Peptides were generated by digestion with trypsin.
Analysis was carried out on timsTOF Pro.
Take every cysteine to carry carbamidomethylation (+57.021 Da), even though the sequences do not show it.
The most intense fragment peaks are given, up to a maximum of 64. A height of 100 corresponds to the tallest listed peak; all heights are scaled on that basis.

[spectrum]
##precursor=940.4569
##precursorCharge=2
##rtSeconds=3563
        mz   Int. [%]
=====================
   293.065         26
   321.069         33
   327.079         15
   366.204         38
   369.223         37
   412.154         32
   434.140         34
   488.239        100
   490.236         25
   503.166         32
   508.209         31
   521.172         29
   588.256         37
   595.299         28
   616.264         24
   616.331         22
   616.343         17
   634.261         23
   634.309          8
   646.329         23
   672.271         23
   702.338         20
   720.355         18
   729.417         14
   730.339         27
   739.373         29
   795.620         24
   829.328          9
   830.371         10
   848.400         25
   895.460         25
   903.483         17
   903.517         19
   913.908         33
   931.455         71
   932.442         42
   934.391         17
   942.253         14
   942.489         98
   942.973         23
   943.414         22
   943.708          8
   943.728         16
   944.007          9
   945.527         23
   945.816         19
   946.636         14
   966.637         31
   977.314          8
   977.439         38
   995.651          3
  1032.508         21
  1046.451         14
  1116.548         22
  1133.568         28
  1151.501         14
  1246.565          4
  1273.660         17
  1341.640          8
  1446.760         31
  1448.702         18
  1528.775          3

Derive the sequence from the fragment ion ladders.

Given a precursor m/z of 940.4569 and a charge of 2+, the neutral mass equals 1878.899 Da.

y series, C-terminal residue first, counted from water plus a proton (19.018):
y(n) 488.239: +469.221 = a stretch that the mass alone does not identify
y(n) 616.343: +128.104 = K
y(n) 729.417: +113.074 = L/I
y(n) 903.483: +174.066 = a gap consistent with S + S
y(n) 1032.508: +129.025 = E
y(n) 1133.568: +101.060 = T
y(n) 1446.760: +313.192 = a stretch that the mass alone does not identify
From the final y ion to the full peptide (MH+): 433.15 = a stretch that the mass alone does not identify

b ladder from the N-terminus, baseline proton = 1.007:
b2 321.069: +320.062 = a gap consistent with C(+57.02) + C(+57.02)
b4 521.172: +200.103 = tentatively L/I + S, or T + V, order unknown
b5 634.261: +113.089 = L/I
b7 848.400: +214.139 = tentatively L/I + T, order unknown
b8 977.439: +129.039 = E
b10 1151.501: +174.062 = a gap consistent with S + S

Joining the ladders at b 321.069 and y 1446.760: 113.08 = L/I
Joining the ladders at b 521.172 and y 1446.760: 87.02 = S
Joining the ladders at b 634.261 and y 1133.568: 113.08 = L/I

Together the steps give <320.062>LSLLTE<174.062>LK<469.221>, with each open stretch written as its mass. Any L could be I.

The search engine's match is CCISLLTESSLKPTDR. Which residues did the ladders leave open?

Gap 320.062 -> C[Carbamidomethyl]C[Carbamidomethyl] (320.061)
Gap 174.062 -> SS (174.064)
Gap 469.221 -> PTDR (469.228)
Total: 1878.918 Da calculated, 1878.899 Da from the precursor.

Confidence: confident, 99%
Marked peaks:
ion	m/z
b2	321.07
y4	488.24
b4-H2O	503.17
b4	521.17
b5-H2O	616.26
y5	616.34
b5	634.26
y6	729.42
b7-H2O	830.37
b7	848.40
y8	903.48
p-H2O^2+	931.46
b8	977.44
y9	1032.51
b9-H2O	1046.45
y10-NH3	1116.55
y10	1133.57
b10	1151.50
b11-H2O	1246.57
y13	1446.76